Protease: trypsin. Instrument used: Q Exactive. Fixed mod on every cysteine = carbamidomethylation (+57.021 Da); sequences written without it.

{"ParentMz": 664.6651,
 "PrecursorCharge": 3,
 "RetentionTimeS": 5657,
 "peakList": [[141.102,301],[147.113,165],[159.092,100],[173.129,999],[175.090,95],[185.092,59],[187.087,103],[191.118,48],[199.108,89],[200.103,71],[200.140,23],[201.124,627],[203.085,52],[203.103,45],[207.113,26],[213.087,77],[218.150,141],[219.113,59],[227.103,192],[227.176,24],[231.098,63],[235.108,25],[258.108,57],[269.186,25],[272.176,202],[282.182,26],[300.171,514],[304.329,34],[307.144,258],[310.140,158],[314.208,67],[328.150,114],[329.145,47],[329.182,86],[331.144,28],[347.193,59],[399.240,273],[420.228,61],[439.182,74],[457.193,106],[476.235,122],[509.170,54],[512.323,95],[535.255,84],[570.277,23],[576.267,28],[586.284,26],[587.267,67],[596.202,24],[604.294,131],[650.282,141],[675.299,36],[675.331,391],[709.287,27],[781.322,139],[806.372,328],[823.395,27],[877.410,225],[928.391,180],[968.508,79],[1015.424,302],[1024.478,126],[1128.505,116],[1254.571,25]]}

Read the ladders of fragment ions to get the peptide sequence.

Converting the precursor at m/z 664.6651 (3+) to neutral mass gives 1990.973 Da.

The y-ion series, read from the C-terminus, with a start of 19.018 (water plus a proton):
y1 147.113: +128.095 = K
y2 218.150: +71.037 = A
y3 347.193: +129.043 = E
y4 476.235: +129.042 = E
y5 604.294: +128.059 = Q
y6 675.331: +71.037 = A
y7 806.372: +131.041 = M
y8 877.410: +71.038 = A
y9 1024.478: +147.068 = F
y11 1254.571: +230.093 = possibly E + T, or M + V (order not shown)
Mass difference, last y ion to MH+: 737.41 = residues not identified by this step

The b-ion series, read from the N-terminus, with a start of 1.007 (one proton):
b2 300.171: +299.164 = possibly L/I + W (order not shown)
b3 399.240: +99.069 = V
b4 512.323: +113.083 = L/I
b(n) 968.508: +456.185 = residues not identified by this step

Given the precursor mass, the b ion at 512.323 and the y ion at 1254.571 break bonds that are 226.09 apart: possibly E + P (order not shown)

Reading, N- to C-terminus: <299.164>VL<226.09><230.093>FAMAQEEAK (unresolved stretches are given as masses). L stands for leucine or isoleucine, which have the same mass.

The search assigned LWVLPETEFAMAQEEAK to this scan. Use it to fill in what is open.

299.164: LW, 299.163 by calculation
226.09: PE, 226.095 by calculation
230.093: TE, 230.090 by calculation
The whole peptide comes to 1990.971 Da, against 1990.973 measured.

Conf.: 99%
Ions assigned:
- y1, 147.113
- imm. W, 159.092
- internal-AM-CO, 175.090
- internal-FA-CO, 191.118
- internal-PE-CO, 199.108
- internal-AQ, 200.103
- y2-H2O, 200.140
- y2-NH3, 201.124
- internal-AM, 203.085
- internal-ET-CO, 203.103
- internal-ET-H2O, 213.087
- y2, 218.150
- internal-FA, 219.113
- internal-PE, 227.103
- internal-ET, 231.098
- internal-QE, 258.108
- a2, 272.176
- b2, 300.171
- internal-PET-H2O, 310.140
- internal-PET, 328.150
- internal-AQE, 329.145
- y3-H2O, 329.182
- internal-MAQ, 331.144
- y3, 347.193
- b3, 399.240
- internal-PETE, 457.193
- y4, 476.235
- b4, 512.323
- y5-H2O, 586.284
- y5-NH3, 587.267
- y5, 604.294
- internal-PETEFA, 675.299
- y6, 675.331
- y7, 806.372
- y8, 877.410
- b8, 968.508
- y9, 1024.478
- y11, 1254.571